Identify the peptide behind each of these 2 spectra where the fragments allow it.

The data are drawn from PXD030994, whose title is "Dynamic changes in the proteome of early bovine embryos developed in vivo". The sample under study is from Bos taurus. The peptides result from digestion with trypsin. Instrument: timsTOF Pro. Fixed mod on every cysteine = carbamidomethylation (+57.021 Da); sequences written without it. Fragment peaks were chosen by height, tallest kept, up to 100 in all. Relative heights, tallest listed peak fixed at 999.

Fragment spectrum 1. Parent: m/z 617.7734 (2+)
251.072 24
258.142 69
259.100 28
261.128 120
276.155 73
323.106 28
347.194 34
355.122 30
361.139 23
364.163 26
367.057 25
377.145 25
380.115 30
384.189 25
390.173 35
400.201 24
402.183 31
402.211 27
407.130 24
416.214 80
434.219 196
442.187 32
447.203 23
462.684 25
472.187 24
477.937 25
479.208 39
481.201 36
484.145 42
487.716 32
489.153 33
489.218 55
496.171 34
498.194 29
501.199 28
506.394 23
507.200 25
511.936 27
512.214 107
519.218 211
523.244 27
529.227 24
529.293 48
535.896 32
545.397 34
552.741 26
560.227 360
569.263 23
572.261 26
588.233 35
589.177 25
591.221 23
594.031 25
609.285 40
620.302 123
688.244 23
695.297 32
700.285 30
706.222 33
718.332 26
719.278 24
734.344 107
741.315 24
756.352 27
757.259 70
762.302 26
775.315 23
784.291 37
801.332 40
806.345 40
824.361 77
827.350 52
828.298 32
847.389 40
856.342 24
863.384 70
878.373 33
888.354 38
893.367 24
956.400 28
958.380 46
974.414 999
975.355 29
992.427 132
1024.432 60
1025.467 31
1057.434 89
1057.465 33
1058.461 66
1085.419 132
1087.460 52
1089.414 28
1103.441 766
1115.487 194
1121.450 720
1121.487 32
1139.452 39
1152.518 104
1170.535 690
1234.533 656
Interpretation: LM[+15.9949]E[-18.0106]ENWSAEK [80%]; else LM[+15.9949]EE[-18.0106]NWSAEK [10%]
The fragments leave the site open.
Marked peaks (top candidate):
y2-H2O	258.142
b2	261.128
y2	276.155
y3	347.194
int E[-18.0106]EN	355.122
y4-H2O	416.214
y4	434.219
y8-NH3 2+	479.208
y8 2+	487.716
b4	501.199
y5	620.302
y6	734.344
b6-NH3	784.291
b6	801.332
b7-CH4SO	824.361
y7	863.384
b7	888.354
y8-H2O	956.400
y8	974.414
b9-CH4SO	1024.432
y9-H2O	1103.441
y9	1121.450
prec	1234.533

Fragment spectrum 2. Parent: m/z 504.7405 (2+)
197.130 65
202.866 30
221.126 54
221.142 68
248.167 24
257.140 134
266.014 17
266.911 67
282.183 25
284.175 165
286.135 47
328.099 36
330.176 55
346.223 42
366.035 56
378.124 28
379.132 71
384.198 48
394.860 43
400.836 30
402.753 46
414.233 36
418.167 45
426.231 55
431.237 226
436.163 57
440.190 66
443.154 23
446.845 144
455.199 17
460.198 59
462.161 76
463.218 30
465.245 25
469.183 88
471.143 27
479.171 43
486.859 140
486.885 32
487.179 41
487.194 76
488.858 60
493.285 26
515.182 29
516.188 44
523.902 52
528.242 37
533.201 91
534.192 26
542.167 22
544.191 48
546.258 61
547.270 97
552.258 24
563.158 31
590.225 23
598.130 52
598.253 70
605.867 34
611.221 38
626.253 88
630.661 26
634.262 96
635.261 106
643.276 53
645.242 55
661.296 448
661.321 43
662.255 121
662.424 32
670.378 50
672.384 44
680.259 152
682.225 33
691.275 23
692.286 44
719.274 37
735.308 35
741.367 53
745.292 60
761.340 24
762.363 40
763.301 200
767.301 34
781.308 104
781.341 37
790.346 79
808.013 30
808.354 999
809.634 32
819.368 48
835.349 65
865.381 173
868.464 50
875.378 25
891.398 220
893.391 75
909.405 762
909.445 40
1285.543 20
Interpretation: VTFDDFHK [99%]
Mods: none | Molecular formula: C47H65N11O14 | Monoisotopic mass: 1007.4712 Da | Mass error: -4.8 ppm
Marked peaks:
y2	284.175
b3-H2O	330.176
int FDD	378.124
y3	431.237
y7 2+	455.199
b4	463.218
int DDFH	515.182
y4	546.258
y5-H2O	643.276
y5	661.296
y6-H2O	790.346
y6	808.354
y7-H2O	891.398
y7	909.405